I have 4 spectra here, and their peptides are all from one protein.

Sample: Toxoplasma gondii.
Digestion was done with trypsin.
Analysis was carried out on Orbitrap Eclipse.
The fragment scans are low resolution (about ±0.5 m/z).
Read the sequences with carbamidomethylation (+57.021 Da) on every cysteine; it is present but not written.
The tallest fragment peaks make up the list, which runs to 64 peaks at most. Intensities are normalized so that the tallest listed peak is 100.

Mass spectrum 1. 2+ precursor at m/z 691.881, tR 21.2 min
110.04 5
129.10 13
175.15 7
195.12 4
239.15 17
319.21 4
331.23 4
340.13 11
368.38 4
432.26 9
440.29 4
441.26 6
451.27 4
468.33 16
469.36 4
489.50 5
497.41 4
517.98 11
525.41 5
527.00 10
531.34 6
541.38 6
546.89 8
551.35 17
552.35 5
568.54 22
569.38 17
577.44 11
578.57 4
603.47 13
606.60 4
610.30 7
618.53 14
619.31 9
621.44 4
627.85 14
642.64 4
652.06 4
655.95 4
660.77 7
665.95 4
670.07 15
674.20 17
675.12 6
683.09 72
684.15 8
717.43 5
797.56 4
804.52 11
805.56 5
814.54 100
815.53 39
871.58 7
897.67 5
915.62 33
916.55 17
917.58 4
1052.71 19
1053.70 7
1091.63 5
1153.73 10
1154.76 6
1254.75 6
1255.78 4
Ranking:
* KTTHTPWVLSGR (0.99)
Peak labels:
m/z 175.15: y1
m/z 319.21: y3
m/z 432.26: y4
m/z 531.34: y5
m/z 717.43: y6
m/z 814.54: y7
m/z 915.62: y8
m/z 1052.71: y9
m/z 527.00: y9(2+)
m/z 1153.73: y10
m/z 577.44: y10(2+)
m/z 1254.75: y11
m/z 627.85: y11(2+)
m/z 331.23: b3
m/z 468.33: b4
m/z 569.38: b5
m/z 797.56: y7-NH3
m/z 897.67: y8-H2O
m/z 517.98: y9-H2O(2+)
m/z 568.54: y10-H2O(2+)
m/z 451.27: b4-NH3
m/z 551.35: b5-H2O
m/z 440.29: a4
m/z 541.38: a5
m/z 683.09: precursor-H2O(2+)
m/z 110.04: H immonium
m/z 469.36: b4 isotope
m/z 815.53: y7 isotope
m/z 916.55: y8 isotope
m/z 1053.70: y9 isotope
m/z 1154.76: y10 isotope
m/z 1255.78: y11 isotope

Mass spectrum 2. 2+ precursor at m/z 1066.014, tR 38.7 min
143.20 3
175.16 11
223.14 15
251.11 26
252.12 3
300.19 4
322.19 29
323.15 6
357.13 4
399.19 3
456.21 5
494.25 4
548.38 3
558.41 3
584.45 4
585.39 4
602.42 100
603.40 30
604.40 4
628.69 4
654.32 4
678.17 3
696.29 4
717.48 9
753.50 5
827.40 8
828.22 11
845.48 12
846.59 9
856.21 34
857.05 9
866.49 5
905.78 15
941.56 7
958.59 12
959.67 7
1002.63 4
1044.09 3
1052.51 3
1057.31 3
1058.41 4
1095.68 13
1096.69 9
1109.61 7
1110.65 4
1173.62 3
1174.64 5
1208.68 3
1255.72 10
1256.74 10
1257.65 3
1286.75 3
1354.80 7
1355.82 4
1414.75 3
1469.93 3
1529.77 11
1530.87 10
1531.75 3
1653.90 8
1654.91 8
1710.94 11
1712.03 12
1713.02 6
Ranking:
* SYAVGPSDVCHIQDPTTKR (0.99)
Peak labels:
m/z 175.16: y1
m/z 602.42: y5
m/z 717.48: y6
m/z 845.48: y7
m/z 958.59: y8
m/z 1095.68: y9
m/z 548.38: y9(2+)
m/z 1255.72: y10
m/z 1354.80: y11
m/z 1469.93: y12
m/z 1653.90: y14
m/z 1710.94: y15
m/z 856.21: y15(2+)
m/z 905.78: y16(2+)
m/z 251.11: b2
m/z 322.19: b3
m/z 1173.62: b11
m/z 1286.75: b12
m/z 1414.75: b13
m/z 1529.77: b14
m/z 584.45: y5-H2O
m/z 941.56: y8-NH3
m/z 223.14: a2
m/z 827.40: y14(2+) or y7-H2O
m/z 1057.31: precursor-H2O(2+)
m/z 603.40: y5 isotope
m/z 846.59: y7 isotope
m/z 959.67: y8 isotope
m/z 1096.69: y9 isotope
m/z 1256.74: y10 isotope
m/z 1355.82: y11 isotope
m/z 1530.87: b14 isotope
m/z 1654.91: y14 isotope
m/z 1712.03: y15 isotope

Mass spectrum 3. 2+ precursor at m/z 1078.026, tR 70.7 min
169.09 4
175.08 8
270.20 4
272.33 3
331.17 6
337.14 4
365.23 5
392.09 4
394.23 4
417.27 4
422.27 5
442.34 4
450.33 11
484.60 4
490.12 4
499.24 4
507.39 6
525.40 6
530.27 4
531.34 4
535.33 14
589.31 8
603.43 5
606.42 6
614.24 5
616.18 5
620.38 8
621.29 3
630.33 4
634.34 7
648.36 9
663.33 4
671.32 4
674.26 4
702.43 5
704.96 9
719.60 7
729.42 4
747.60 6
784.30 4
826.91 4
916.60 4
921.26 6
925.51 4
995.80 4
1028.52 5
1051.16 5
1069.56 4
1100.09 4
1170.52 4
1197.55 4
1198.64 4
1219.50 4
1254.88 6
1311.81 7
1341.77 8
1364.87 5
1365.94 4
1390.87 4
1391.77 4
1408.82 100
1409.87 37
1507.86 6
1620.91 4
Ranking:
* IGCGFLVPGGSGGASICDKFR (0.99)
Peak labels:
m/z 175.08: y1
m/z 450.33: y3
m/z 925.51: y7
m/z 1197.55: y11
m/z 1254.88: y12
m/z 1311.81: y13
m/z 1408.82: y14
m/z 704.96: y14(2+)
m/z 1507.86: y15
m/z 1620.91: y16
m/z 331.17: b3
m/z 535.33: b5
m/z 648.36: b6
m/z 747.60: b7
m/z 1390.87: y14-H2O
m/z 1391.77: y14-NH3
m/z 630.33: b6-H2O
m/z 729.42: b7-H2O
m/z 507.39: a5
m/z 620.38: a6
m/z 719.60: a7
m/z 1198.64: y11 isotope
m/z 1409.87: y14 isotope

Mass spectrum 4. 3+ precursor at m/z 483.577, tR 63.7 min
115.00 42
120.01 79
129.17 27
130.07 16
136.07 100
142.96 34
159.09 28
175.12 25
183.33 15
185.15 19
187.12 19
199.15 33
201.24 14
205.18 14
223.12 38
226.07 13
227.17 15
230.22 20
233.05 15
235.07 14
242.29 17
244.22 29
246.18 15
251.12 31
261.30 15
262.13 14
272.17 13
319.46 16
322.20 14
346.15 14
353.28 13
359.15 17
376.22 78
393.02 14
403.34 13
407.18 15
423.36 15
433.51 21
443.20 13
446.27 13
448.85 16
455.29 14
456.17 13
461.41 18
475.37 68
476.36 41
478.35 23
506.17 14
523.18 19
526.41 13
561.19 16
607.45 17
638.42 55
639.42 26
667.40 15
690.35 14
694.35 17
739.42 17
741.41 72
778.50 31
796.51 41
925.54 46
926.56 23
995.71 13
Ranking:
* AASYLFGTYVNSR (0.99)
Peak labels:
m/z 175.12: y1
m/z 376.22: y3
m/z 475.37: y4
m/z 638.42: y5
m/z 739.42: y6
m/z 796.51: y7
m/z 230.22: b3
m/z 244.22: y2-H2O
m/z 120.01: F immonium
m/z 136.07: Y immonium
m/z 639.42: y5 isotope

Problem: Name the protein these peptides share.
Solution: Bacterial surface antigen (D15) domain-containing protein (TGME49_205570, A0A125YGM2).

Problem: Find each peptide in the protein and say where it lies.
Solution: AASYLFGTYVNSR (114-126), KTTHTPWVLSGR (428-439), IGCGFLVPGGSGGASICDKFR (440-460), SYAVGPSDVCHIQDPTTKR (476-494).

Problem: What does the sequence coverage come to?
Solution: 65 of 644 amino acid residues (10%).